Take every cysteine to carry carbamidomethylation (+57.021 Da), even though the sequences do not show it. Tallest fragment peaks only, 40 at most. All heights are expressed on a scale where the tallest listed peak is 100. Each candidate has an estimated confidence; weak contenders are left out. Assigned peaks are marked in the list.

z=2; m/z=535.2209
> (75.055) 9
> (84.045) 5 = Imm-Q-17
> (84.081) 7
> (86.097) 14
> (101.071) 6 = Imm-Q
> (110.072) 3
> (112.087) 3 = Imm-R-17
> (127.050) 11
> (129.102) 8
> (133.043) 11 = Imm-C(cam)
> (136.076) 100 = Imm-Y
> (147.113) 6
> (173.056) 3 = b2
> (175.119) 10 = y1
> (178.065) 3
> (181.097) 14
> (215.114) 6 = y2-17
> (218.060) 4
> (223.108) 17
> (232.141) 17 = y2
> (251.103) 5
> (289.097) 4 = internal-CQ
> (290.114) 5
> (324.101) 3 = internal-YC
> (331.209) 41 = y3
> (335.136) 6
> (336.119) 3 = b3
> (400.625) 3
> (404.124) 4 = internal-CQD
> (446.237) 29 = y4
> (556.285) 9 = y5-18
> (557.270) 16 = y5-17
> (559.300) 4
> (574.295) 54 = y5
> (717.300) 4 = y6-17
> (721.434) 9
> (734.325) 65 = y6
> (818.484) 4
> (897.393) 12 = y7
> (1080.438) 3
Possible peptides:
1. GDYCQDVGR: 99%
Modified residues: only the fixed ones
Chemical formula: C42H64N14O17S
Share of listed intensity explained: 75%
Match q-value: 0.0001
Organism: Schistosoma mansoni
Observed mass: 1068.427 Da
Order not fixed by the main ion series: G1-D2

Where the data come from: Species sampled: Schistosoma mansoni. Sample details: material: esophageal fragment; time: adult, 45 days after mouse infection. Enzymatic digestion was performed using trypsin.